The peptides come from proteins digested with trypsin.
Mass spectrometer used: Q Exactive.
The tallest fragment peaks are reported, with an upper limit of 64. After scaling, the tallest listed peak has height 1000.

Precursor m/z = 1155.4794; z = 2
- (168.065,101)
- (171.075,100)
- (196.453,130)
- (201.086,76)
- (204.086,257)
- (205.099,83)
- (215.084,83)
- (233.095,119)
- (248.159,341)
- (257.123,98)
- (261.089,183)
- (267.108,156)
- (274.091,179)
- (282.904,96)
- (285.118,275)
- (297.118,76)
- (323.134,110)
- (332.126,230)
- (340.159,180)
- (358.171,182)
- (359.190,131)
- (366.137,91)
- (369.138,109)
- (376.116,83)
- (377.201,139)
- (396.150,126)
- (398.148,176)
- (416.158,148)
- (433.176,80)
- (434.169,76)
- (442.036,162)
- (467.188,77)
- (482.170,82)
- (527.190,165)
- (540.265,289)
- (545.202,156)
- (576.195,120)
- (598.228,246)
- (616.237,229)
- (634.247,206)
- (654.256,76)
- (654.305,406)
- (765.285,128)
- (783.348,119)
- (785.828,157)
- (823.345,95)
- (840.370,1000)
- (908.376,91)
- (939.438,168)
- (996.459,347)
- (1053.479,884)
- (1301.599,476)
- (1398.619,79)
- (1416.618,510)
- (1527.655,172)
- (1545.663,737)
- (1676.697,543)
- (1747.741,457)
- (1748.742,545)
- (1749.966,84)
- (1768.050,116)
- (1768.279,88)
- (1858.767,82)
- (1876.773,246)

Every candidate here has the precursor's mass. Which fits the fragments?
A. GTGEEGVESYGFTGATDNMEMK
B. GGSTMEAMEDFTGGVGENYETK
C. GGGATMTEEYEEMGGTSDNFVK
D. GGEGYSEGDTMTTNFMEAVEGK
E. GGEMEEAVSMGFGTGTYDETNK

Select B (GGSTMEAMEDFTGGVGENYETK).

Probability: 99%
Peak labels: y7 = 840.370, y10 = 1053.479, y14 = 1545.663, y16 isotope = 1748.742, y15 = 1676.697, y13 = 1416.618, y12 = 1301.599, y16 = 1747.741, y5 = 654.305, y9 = 996.459, y2 = 248.159, y4 = 540.265, b4-18 = 285.118, y17 = 1876.773, internal-MEA = 332.126, b7-18 = 616.237, b7 = 634.247, internal-ME = 261.089, y14-18 = 1527.655, y8 = 939.438, b6-18 = 545.202, b5-18 = 416.158, y3 = 377.201, y3-18 = 359.190, b8 = 765.285, internal-TM = 233.095, y6 = 783.348, y7-17 = 823.345, internal-TM-18 = 215.084, internal-TM-28 = 205.099, internal-MED = 376.116, y17-18 = 1858.767, internal-TMEA = 433.176, y13-18 = 1398.619, b5 = 434.169, internal-EA = 201.086